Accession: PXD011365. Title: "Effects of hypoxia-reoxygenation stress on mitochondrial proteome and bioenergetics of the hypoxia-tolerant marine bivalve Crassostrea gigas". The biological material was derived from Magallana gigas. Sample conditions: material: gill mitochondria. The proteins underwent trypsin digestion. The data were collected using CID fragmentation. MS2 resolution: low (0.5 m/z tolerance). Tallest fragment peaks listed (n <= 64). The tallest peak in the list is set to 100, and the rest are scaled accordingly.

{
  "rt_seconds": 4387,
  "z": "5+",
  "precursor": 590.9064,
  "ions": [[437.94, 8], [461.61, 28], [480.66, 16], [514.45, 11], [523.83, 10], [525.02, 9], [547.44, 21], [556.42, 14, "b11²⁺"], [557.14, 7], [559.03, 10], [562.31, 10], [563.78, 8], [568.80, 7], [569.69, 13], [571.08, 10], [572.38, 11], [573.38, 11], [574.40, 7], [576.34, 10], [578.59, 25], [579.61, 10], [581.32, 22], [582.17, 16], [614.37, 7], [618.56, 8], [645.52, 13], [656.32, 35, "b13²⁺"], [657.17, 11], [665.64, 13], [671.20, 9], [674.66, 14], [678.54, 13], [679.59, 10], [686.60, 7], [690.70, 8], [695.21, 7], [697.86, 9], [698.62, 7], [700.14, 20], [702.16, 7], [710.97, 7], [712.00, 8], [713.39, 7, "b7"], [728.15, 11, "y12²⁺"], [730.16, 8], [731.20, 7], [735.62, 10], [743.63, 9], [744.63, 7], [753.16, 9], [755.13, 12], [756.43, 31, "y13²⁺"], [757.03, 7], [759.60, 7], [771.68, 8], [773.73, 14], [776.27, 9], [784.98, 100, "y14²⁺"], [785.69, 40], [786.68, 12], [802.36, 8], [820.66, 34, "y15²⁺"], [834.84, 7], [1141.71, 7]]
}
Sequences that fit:
  MKPGSVIVDLAAEAGGNFETTRPGELYK | 0.90
Formula: C130H208N34O42S; Precursor mass error: +1.7 ppm; Bond coverage: 6 of 27; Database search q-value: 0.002; Protein match: NAD(P) transhydrogenase, mitochondrial (CGI_10012611, K1QU53); Residues: 530-557; Neutral mass: 2949.496 Da; Residues whose order the peaks leave open: M1-I7, V8-A11, A12-E13, N17-K28